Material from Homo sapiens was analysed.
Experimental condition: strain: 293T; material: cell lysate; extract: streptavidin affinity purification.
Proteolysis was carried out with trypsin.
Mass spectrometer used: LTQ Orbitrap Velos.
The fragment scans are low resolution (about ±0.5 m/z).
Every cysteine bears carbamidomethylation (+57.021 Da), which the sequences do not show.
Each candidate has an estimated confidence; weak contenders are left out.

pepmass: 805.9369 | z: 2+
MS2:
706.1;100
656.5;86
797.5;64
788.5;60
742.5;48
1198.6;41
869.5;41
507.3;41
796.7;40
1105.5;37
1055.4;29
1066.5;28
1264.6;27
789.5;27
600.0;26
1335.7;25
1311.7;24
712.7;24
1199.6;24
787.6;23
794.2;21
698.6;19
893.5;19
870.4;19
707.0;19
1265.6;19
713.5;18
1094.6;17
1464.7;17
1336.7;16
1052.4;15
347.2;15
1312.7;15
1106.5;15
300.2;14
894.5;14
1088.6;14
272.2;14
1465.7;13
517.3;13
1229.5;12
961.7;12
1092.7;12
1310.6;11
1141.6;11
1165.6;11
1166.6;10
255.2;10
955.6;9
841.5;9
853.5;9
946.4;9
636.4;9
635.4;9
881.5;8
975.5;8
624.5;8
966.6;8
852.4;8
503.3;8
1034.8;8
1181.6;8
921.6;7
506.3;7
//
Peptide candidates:
  WLIGGGREPQGLAEK - 99%
Mods: none | Chemical formula: C72H115N21O21 | Theoretical neutral mass: 1609.8576 Da | Error: +1.0 ppm | Intensity explained: 46% | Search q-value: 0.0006 | Protein: WD repeat-containing protein 41 (WDR41, Q9HAD4) | Organism: Homo sapiens | Measured neutral mass: 1609.859 Da
Fragment matches:
272.2 a2
300.2 b2
347.2 y3
517.3 y5
600.0 y12^2+
656.5 y13^2+
742.5 y7
796.7 prec-H2O^2+
841.5 a8
852.4 b8-NH3
869.5 b8
870.4 b8 iso1
966.6 b9
1066.5 y10-H2O
1094.6 b10
1141.6 y11
1181.6 y12-NH3
1198.6 y12
1199.6 y12 iso1
1264.6 b12
1265.6 b12 iso1
1311.7 y13
1312.7 y13 iso1
1335.7 b13
1336.7 b13 iso1
1464.7 b14
1465.7 b14 iso1